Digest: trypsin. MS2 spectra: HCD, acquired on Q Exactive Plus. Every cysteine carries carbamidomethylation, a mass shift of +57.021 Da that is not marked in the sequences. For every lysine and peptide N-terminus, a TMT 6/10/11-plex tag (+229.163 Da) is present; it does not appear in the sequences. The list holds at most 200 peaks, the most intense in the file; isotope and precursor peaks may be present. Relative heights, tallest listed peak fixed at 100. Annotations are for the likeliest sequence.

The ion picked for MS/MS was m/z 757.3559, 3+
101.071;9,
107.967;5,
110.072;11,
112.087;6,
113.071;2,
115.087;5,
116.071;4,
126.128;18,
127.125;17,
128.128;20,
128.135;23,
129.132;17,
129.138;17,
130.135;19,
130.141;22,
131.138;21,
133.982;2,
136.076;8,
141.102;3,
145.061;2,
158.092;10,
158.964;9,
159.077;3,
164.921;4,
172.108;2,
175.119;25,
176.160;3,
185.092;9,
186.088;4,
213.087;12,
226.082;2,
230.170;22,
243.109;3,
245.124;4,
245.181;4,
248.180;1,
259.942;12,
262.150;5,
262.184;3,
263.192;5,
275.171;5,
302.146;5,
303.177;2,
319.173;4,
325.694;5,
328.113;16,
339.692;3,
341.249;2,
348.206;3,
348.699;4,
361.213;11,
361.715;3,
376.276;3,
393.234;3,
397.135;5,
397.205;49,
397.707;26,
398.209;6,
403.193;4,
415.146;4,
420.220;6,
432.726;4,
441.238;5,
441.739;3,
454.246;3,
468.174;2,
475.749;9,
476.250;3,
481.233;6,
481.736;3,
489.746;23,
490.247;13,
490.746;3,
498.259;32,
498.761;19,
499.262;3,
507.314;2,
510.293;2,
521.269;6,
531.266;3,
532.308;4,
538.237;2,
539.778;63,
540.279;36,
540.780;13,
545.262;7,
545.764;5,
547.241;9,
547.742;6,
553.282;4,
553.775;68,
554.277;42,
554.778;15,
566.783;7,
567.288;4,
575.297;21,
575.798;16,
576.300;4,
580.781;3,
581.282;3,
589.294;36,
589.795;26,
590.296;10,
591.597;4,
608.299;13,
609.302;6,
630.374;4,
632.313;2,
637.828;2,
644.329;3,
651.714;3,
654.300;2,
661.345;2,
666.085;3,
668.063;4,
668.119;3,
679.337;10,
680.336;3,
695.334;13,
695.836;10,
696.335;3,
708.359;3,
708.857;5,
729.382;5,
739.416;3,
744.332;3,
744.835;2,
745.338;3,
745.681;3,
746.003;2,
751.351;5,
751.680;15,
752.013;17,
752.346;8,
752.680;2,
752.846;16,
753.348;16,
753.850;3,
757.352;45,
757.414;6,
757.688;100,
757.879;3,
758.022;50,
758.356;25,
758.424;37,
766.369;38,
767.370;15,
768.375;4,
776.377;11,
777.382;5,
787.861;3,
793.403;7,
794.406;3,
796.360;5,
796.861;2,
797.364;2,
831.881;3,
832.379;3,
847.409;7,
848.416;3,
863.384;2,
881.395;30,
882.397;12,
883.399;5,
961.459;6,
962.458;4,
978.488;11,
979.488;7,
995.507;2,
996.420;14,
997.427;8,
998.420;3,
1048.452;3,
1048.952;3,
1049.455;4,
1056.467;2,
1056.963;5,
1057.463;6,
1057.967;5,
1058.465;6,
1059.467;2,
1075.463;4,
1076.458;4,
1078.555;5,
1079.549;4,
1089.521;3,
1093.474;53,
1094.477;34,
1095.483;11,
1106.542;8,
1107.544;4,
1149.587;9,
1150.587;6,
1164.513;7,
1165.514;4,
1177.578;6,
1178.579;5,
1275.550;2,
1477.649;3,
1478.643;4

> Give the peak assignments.
- y(1), 175.119
- y(2), 262.150
- y(3), 319.173
- y(4), 420.220
- y(5), 521.269
- y(6), 608.299
- y(7), 679.337
- y(8), 766.369
- y(9), 881.395
- y(10), 996.420
- y(11), 1093.474
- y(11)^2, 547.241
- y(12), 1164.513
- y(15), 1477.649
- b(1), 393.234
- b(2)^2, 275.171
- b(3)^2, 339.692
- b(4), 793.403
- b(4)^2, 397.205
- b(5)^2, 432.726
- b(6), 978.488
- b(6)^2, 489.746
- b(7), 1106.542
- b(7)^2, 553.775
- b(8), 1177.578
- b(8)^2, 589.294
- b(10)^2, 695.334
- b(11)^2, 752.846
- b(12)^2, 796.360
- b(13)^2, 831.881
- y(1)-NH3, 158.092
- y(2)-NH3, 245.124
- y(3)-NH3, 302.146
- y(4)-NH3, 403.193
- y(9)-H2O, 863.384
- y(11)-H2O, 1075.463
- y(11)-H2O^2, 538.237
- y(13)-NH3, 1275.550
- b(2)-NH3, 532.308
- b(3)-NH3, 661.345
- b(4)-NH3, 776.377
- b(5)-NH3, 847.409
- b(6)-NH3, 961.459
- b(6)-NH3^2, 481.233
- b(7)-NH3, 1089.521
- b(7)-NH3^2, 545.262
- b(8)-NH3^2, 580.781
- b(11)-NH3^2, 744.332
- a(8), 1149.587
- precursor-H2O^3, 751.351
- precursor-NH3^3, 751.680
- precursor^3, 757.352
- GS internal, 145.061
- SA internal, 159.077
- PD-CO internal, 185.092
- AN internal, 186.088
- PD internal, 213.087
- NQ internal, 243.109
- PDD internal, 328.113
- PDDS internal, 415.146
- imm Q, 101.071
- imm R-NH3, 112.087
- imm Y, 136.076
- whole tag, 230.170
- tag reporter, 126.128
- tag reporter, 127.125
- tag reporter, 128.128
- tag reporter, 128.135
- tag reporter, 129.132
- tag reporter, 129.138
- tag reporter, 130.135
- tag reporter, 130.141
- tag reporter, 131.138
- b(4)^2 13C, 397.707
- b(4)^2 13C2, 398.209
- b(6)-NH3^2 13C, 481.736
- b(6)^2 13C, 490.247
- b(6)^2 13C2, 490.746
- b(7)-NH3^2 13C, 545.764
- y(11)^2 13C, 547.742
- b(7)^2 13C, 554.277
- b(7)^2 13C2, 554.778
- b(8)-NH3^2 13C, 581.282
- b(8)^2 13C, 589.795
- b(8)^2 13C2, 590.296
- y(6) 13C, 609.302
- y(7) 13C, 680.336
- b(10)^2 13C, 695.836
- b(10)^2 13C2, 696.335
- b(11)-NH3^2 13C, 744.835
- b(11)-NH3^2 13C2, 745.338
- precursor-NH3^3 13C, 752.013
- precursor-NH3^3 13C2, 752.346
- precursor-NH3^3 13C3, 752.680
- b(11)^2 13C, 753.348
- b(11)^2 13C2, 753.850
- precursor^3 13C, 757.688
- precursor^3 13C2, 758.022
- precursor^3 13C3, 758.356
- y(8) 13C, 767.370
- y(8) 13C2, 768.375
- b(4)-NH3 13C, 777.382
- b(4) 13C, 794.406
- b(12)^2 13C, 796.861
- b(12)^2 13C2, 797.364
- b(13)^2 13C, 832.379
- b(5)-NH3 13C, 848.416
- y(9) 13C, 882.397
- y(9) 13C2, 883.399
- b(6)-NH3 13C, 962.458
- b(6) 13C, 979.488
- y(10) 13C, 997.427
- y(11)-H2O 13C, 1076.458
- y(11) 13C, 1094.477
- y(11) 13C2, 1095.483
- b(7) 13C, 1107.544
- a(8) 13C, 1150.587
- y(12) 13C, 1165.514
- b(8) 13C, 1178.579
- y(15) 13C, 1478.643

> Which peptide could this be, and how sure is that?
YREDANQAPDDSASTTGSR
Match confidence: highly likely
Other contenders: none

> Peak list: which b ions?
b1, b2, b3, b4, b5, b6, b7, b8, b10, b11, b12 and b13.

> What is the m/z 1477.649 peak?
mz=1477.649; ion=y(15); description=the last 15 residues (ANQAPDDSASTTGSR), charge 1+